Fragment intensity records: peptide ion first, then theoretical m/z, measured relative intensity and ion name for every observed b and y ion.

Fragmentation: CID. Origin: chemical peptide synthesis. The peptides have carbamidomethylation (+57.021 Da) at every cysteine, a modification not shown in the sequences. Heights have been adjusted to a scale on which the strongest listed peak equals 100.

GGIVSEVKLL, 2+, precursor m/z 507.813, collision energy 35
<peaks>
1. 883.525;100 <b9>
2. 688.424;98 <y6>
3. 770.441;59 <b8>
4. 642.346;52 <b7>
5. 245.186;44 <y2>
6. 787.492;36 <y7>
7. 442.266;33 <b9++>
8. 327.203;31 <b4>
9. 228.134;30 <b3>
10. 472.349;28 <y4>
11. 373.281;27 <y3>
12. 601.392;24 <y5>
13. 543.277;16 <b6>
14. 414.235;12 <b5>
15. 385.724;9 <b8++>
16. 450.792;9 <y8++>
17. 394.250;6 <y7++>
18. 479.303;2 <y9++>
</peaks>

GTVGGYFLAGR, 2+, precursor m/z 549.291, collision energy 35
<peaks>
1. 470.256;100 <y9++>
2. 840.436;94 <y8>
3. 563.330;57 <y5>
4. 783.415;49 <y7>
5. 303.178;29 <y3>
6. 416.262;29 <y4>
7. 726.393;27 <y6>
8. 232.140;23 <y2>
9. 866.441;15 <b9>
10. 795.404;13 <b8>
11. 315.166;12 <b4>
12. 535.251;11 <b6>
13. 939.505;11 <y9>
14. 682.320;9 <b7>
15. 372.188;6 <b5>
16. 258.145;3 <b3>
17. 520.780;3 <y10++>
18. 175.119;2 <y1>
19. 923.462;2 <b10>
</peaks>

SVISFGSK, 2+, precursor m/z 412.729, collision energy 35
<peaks>
1. 638.351;100 <y6>
2. 187.108;28 <b2>
3. 525.267;14 <y5>
4. 300.192;5 <b3>
5. 319.679;5 <y6++>
6. 438.235;2 <y4>
7. 291.166;1 <y3>
</peaks>

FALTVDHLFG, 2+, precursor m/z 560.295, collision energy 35
<peaks>
1. 522.779;100 <b9++>
2. 532.313;99 <b5>
3. 901.478;75 <y8>
4. 788.394;64 <y7>
5. 897.483;55 <b8>
6. 687.346;39 <y6>
7. 219.113;32 <b2>
8. 588.278;31 <y5>
9. 451.243;27 <y8++>
10. 223.108;15 <y2>
11. 332.197;15 <b3>
12. 433.245;13 <b4>
13. 486.761;11 <y9++>
14. 473.251;9 <y4>
15. 784.399;9 <b7>
16. 394.701;8 <y7++>
17. 449.245;8 <b8++>
18. 336.192;3 <y3>
19. 647.340;3 <b6>
20. 972.515;3 <y9>
</peaks>

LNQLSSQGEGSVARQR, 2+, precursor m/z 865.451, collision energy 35
<peaks>
1. 773.438;100 <y7>
2. 808.909;51 <y15++>
3. 1555.782;43 <b15>
4. 751.887;26 <y14++>
5. 687.858;20 <y13++>
6. 356.193;17 <b3>
7. 1427.724;17 <b14>
8. 587.800;14 <y11++>
9. 828.421;14 <b8>
10. 1261.624;14 <y12>
11. 303.178;11 <y2>
12. 469.277;11 <b4>
13. 530.316;11 <y4>
14. 556.309;11 <b5>
15. 631.316;11 <y12++>
16. 716.416;11 <y6>
17. 778.395;11 <b15++>
18. 957.464;11 <b9>
19. 959.502;11 <y9>
20. 459.279;9 <y3>
21. 714.365;9 <b14++>
22. 771.400;9 <b7>
23. 1087.560;9 <y10>
24. 544.284;6 <y10++>
25. 629.384;6 <y5>
26. 643.341;6 <b6>
27. 1101.517;6 <b11>
28. 1174.592;6 <y11>
29. 1200.585;6 <b12>
30. 1271.623;6 <b13>
31. 480.254;3 <y9++>
32. 902.480;3 <y8>
</peaks>

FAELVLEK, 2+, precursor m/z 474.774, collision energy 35
<peaks>
1. 730.435;100 <y6>
2. 219.113;39 <b2>
3. 601.392;29 <y5>
4. 801.472;17 <y7>
5. 488.308;15 <y4>
6. 389.239;13 <y3>
7. 348.155;11 <b3>
8. 802.435;11 <b7>
9. 461.239;7 <b4>
10. 560.308;6 <b5>
11. 276.155;4 <y2>
12. 673.392;3 <b6>
13. 147.113;2 <y1>
</peaks>

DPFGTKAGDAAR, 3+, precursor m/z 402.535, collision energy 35
<peaks>
1. 497.259;100 <y10++>
2. 423.725;88 <y9++>
3. 360.155;14 <b3>
4. 213.087;10 <b2>
5. 489.242;7 <y5>
6. 317.193;6 <y3>
7. 323.663;6 <b6++>
8. 560.279;5 <y6>
9. 395.214;4 <y8++>
10. 344.690;3 <y7++>
11. 432.220;3 <y4>
12. 246.156;2 <y2>
13. 280.643;2 <y6++>
14. 359.182;2 <b7++>
15. 387.693;2 <b8++>
16. 417.177;2 <b4>
17. 445.206;2 <b9++>
18. 175.119;1 <y1>
19. 518.225;1 <b5>
20. 545.786;1 <y11++>
</peaks>